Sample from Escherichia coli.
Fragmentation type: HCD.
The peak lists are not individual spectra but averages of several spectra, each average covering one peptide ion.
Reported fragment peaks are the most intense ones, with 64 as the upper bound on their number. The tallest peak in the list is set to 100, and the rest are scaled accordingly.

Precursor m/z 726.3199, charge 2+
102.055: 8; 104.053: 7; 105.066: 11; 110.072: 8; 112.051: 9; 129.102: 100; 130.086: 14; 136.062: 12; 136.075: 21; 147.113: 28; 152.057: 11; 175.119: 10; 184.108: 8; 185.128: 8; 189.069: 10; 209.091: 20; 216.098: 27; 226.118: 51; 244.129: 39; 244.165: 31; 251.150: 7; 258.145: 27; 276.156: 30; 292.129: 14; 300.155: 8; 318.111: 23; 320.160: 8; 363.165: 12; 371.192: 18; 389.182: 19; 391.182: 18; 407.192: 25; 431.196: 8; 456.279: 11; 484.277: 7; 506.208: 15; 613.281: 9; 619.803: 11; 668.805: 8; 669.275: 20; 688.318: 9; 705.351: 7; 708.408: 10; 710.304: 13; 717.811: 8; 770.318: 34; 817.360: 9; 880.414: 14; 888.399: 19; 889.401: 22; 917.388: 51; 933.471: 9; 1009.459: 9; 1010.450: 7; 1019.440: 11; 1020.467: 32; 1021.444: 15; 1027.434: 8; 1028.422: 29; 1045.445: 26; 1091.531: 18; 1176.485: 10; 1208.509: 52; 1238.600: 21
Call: DKYQFTYDDEK
Confidence: 0.99
Also possible: none found
Modifications: none
Molecular formula: C65H90N14O24
Theoretical neutral mass: 1450.6252 Da
Bonds covered: 10 of 10
Order not fixed by the main ion series: none
Fragment matches: [(102.055, "immonium E"), (129.102, "y1-H2O"), (130.086, "y1-NH3"), (136.075, "immonium Y"), (147.113, "y1"), (226.118, "b2-H2O"), (244.129, "b2"), (258.145, "y2-H2O"), (276.156, "y2"), (292.129, "int. YQ"), (389.182, "b3-H2O"), (391.182, "y3"), (407.192, "b3"), (506.208, "y4"), (668.805, "y10^2"), (669.275, "y5"), (717.811, "precursor-NH3^2"), (770.318, "y6"), (917.388, "y7"), (1027.434, "y8-H2O"), (1028.422, "y8-NH3"), (1045.445, "y8"), (1176.485, "b9"), (1208.509, "y9")]